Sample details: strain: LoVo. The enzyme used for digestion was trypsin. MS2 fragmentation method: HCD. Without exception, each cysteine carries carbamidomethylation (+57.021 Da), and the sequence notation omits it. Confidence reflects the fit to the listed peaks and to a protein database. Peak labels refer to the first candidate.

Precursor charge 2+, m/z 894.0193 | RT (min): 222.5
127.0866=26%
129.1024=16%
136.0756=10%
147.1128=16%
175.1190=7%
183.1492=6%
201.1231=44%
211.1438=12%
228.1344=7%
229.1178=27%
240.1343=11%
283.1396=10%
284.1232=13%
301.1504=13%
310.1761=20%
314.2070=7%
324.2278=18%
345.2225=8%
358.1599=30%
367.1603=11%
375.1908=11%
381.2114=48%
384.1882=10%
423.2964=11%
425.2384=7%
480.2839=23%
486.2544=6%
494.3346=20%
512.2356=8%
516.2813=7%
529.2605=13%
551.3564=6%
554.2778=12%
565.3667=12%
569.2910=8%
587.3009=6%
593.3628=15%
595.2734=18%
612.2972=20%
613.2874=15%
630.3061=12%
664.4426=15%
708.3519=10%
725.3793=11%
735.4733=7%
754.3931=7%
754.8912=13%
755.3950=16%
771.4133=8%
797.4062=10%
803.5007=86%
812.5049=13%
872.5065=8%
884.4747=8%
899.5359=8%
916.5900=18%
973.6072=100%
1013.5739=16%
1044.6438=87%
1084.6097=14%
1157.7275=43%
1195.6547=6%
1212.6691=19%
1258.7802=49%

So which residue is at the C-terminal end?
Lysine, i.e. K.

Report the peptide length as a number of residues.
Its length is 16 residues.

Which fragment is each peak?
147.1128 -> y1 +K, 310.1761 -> y2 +Y, 381.2114 -> y3 +A, 480.2839 -> y4 +V, 593.3628 -> y5 +L, 803.5007 -> y7 +PL, 916.5900 -> y8 +L, 973.6072 -> y9 +G, 1044.6438 -> y10 +A, 1157.7275 -> y11 +L, 1258.7802 -> y12 +T, 229.1178 -> b2 +DL, 358.1599 -> b3 +E, 529.2605 -> b4 +K[Carbamyl], 630.3061 -> b5 +T, 129.1024 -> y1-H2O, 512.2356 -> b4-NH3, 612.2972 -> b5-H2O, 613.2874 -> b5-NH3, 725.3793 -> b6-H2O, 797.4062 -> b7-NH3, 201.1231 -> a2, 183.1492 -> int(LP-CO), 211.1438 -> int(LP), 283.1396 -> int(EK[Carbamyl]-H2O), 301.1504 -> int(EK[Carbamyl]), 324.2278 -> int(LPL), 423.2964 -> int(PLLV), 494.3346 -> int(PLLVA), 136.0756 -> immonium Y

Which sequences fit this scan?
DLEK[Carbamyl]TLAGLPLLVAYK [0.95]; [Carbamyl]-DLEKTLAGLPLLVAYK [0.05]